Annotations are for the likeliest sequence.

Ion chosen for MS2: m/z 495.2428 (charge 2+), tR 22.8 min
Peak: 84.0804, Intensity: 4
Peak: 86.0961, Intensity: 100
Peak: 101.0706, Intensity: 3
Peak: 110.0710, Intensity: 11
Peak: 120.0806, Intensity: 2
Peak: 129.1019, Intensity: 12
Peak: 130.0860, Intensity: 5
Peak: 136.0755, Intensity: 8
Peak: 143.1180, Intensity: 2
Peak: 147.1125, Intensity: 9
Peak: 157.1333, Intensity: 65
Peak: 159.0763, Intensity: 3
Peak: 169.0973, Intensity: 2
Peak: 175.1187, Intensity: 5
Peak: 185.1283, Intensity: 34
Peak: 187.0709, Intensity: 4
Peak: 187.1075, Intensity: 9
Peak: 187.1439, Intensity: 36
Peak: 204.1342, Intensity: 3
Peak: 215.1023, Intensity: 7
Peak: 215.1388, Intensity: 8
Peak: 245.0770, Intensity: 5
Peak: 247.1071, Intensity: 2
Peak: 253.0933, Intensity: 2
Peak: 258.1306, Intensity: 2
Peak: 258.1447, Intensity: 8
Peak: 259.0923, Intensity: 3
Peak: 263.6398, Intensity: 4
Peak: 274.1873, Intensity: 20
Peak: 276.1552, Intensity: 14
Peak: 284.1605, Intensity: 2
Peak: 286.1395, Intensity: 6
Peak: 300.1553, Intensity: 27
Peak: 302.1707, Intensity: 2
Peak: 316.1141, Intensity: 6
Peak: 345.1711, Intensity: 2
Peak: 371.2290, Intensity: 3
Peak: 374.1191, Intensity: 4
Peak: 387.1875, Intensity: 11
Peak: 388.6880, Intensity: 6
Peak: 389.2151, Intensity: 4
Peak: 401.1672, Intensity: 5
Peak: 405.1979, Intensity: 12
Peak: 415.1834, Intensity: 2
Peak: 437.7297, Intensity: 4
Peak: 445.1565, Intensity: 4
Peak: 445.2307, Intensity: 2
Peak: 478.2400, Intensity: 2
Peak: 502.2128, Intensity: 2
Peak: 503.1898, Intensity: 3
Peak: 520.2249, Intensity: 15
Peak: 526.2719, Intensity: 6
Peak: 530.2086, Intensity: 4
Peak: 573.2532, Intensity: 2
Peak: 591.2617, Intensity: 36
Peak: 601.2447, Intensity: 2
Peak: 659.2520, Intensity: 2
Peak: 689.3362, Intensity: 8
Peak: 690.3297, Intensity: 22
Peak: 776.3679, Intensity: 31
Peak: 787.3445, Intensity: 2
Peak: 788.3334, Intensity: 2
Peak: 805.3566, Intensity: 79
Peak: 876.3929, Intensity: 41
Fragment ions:
147.11,y1 +K
276.16,y2 +E
405.20,y3 +E
520.22,y4 +D
591.26,y5 +A
690.33,y6 +V
805.36,y7 +D
876.39,y8 +A
185.13,b2 +LA
300.16,b3 +D
129.10,y1-H2O
130.09,y1-NH3
258.14,y2-H2O
387.19,y3-H2O
502.21,y4-H2O
573.25,y5-H2O
787.34,y7-H2O
788.33,y7-NH3
157.13,a2
159.08,int AD-CO
187.07,int AD
187.11,int DV-CO
215.10,int DV
245.08,int DE
259.09,int EE
286.14,int ADV
316.11,int ADE
374.12,int DEE
401.17,int DVAD
415.18,int VADE
445.16,int ADEE
84.08,imm. K-NH3
86.10,imm. L/I
Proposed peptides: {"LADVADEEK": "almost certain, 99%"}
Modifications: none
Calculated monoisotopic mass: 988.4713 Da
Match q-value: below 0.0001
Order taken from the database: none
Probably co-isolated: TLSYHDVR (2+, m/z 495.75): y1 175.12, b2 215.14, y2 274.19, b3 302.17, y3 389.22, y4 526.27, y5 689.34, y6 776.37

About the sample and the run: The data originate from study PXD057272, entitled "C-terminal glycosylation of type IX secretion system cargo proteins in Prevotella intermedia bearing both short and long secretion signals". The material is from Prevotella intermedia ATCC 25611 = DSM 20706. enzyme=trypsin. The experiment used Orbitrap Fusion Lumos as its mass spectrometer.